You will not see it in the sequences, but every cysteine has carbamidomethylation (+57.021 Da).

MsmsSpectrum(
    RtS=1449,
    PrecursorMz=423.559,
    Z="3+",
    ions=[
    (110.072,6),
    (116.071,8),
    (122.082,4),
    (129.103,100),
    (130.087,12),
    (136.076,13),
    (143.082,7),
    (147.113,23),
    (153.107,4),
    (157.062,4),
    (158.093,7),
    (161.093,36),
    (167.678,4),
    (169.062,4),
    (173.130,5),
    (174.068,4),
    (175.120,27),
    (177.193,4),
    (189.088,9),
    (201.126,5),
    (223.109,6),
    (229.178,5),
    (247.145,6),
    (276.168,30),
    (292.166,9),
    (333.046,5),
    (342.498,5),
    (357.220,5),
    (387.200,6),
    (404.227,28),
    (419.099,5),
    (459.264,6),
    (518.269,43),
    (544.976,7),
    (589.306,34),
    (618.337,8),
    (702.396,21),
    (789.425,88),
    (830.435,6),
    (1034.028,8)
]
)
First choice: TSYKSLANQTR (0.99)
PTMs: none; Formula: C53H89N17O19; Calculated monoisotopic mass: 1267.6521 Da; Cleavages seen: 9 of 10; Measured neutral mass: 1267.655 Da; Order not shown by the fragments: T1-S2
Fragment ions:
  136.08 immonium Y
  158.09 y1-NH3
  161.09 a2
  173.13 internal SL-CO
  175.12 y1
  189.09 b2
  201.13 internal SL
  276.17 y2
  292.17 internal YK
  387.20 y3-NH3
  404.23 y3
  459.26 y8^2
  518.27 y4
  589.31 y5
  702.40 y6
  789.43 y7

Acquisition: Origin (species): Homo sapiens. Peptide fragmentation: HCD.